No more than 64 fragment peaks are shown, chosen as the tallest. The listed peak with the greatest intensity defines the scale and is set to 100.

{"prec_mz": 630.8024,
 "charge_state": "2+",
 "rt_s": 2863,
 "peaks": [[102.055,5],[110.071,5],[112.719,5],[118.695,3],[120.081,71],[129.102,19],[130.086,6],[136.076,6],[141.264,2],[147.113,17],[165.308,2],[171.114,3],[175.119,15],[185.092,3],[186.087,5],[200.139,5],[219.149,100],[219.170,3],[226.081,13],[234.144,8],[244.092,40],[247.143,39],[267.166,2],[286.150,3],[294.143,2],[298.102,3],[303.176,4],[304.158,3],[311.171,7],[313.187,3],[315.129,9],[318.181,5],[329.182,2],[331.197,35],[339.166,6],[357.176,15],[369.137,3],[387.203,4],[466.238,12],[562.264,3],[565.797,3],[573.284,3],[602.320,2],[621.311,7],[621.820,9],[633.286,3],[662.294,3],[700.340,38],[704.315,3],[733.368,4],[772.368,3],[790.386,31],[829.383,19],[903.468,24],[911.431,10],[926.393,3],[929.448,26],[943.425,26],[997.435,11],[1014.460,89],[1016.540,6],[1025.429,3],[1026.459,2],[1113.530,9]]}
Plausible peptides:
1. FVANEAYYQR, 99%
Modified residues: none; Monoisotopic mass: 1259.5935 Da; Mass error: -2.6 ppm; Share of listed intensity explained: 63%; Bonds covered: 8 of 9
Fragment matches: 175.119 (y1); 303.176 (y2); 466.238 (y3); 700.340 (y5); 829.383 (y6); 943.425 (y7); 1014.460 (y8); 1113.530 (y9); 247.143 (b2); 318.181 (b3); 286.150 (y2-NH3); 926.393 (y7-NH3); 997.435 (y8-NH3); 219.149 (a2); 171.114 (int. VA); 186.087 (int. AN); 226.081 (int. NE-H2O); 244.092 (int. NE); 315.129 (int. ANE); 102.055 (imm(E)); 120.081 (imm(F)); 136.076 (imm(Y))

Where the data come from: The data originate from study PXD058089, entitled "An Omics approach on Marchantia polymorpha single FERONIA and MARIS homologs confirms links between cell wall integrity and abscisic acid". Sample source (organism): Marchantia polymorpha. Sample details: run type: fraction series; material: thallus with rhizoids; pooled conditions: Tak-1, Tak-2, Mpfer-1, Mpmri-1; extract: strong cation exchange fractionation; fraction: SCX fraction 8. The proteins were cleaved with trypsin. The spectra come from Q Exactive Plus, and fragmentation was by HCD.